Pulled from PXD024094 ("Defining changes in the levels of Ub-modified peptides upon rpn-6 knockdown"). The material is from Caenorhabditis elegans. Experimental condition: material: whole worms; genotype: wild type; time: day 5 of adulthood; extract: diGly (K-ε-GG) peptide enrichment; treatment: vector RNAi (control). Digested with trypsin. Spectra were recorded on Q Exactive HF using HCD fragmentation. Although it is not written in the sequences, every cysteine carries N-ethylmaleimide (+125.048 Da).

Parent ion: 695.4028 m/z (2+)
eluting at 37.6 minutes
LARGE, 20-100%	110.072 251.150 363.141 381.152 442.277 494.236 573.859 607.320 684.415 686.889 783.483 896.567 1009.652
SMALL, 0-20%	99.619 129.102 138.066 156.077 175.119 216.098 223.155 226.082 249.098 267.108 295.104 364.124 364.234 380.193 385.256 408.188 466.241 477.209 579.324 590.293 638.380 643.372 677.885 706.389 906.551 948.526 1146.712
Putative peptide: NEHLIVK[+114.0429]GPIR
P(correct): 0.99
Lower-ranked matches: nothing close
Formula: C61H104N20O17
Theoretical neutral mass: 1388.7888 Da
Share of listed intensity explained: 95%
Protein match: Small ribosomal subunit protein uS10 (rps-20, Q8WQA8)
Residues: 44-54
Organism: Caenorhabditis elegans
Residues whose order the peaks leave open: P9-I10
Labelled peaks: [(110.072, "immonium H"), (175.119, "y1"), (216.098, "a2"), (223.155, "int HL-CO"), (226.082, "b2-H2O"), (249.098, "int EH-H2O"), (251.150, "int HL"), (267.108, "int EH"), (363.141, "b3-H2O"), (364.124, "b3-NH3"), (364.234, "int HLI"), (380.193, "int EHL"), (381.152, "b3"), (385.256, "y3"), (442.277, "y4"), (466.241, "a4"), (477.209, "b4-NH3"), (494.236, "b4"), (573.859, "y9++"), (579.324, "a5"), (590.293, "b5-NH3"), (607.320, "b5"), (638.380, "y10++"), (684.415, "y5"), (686.889, "precursor-NH3++"), (706.389, "b6"), (783.483, "y6"), (896.567, "y7"), (948.526, "b7"), (1009.652, "y8"), (1146.712, "y9")]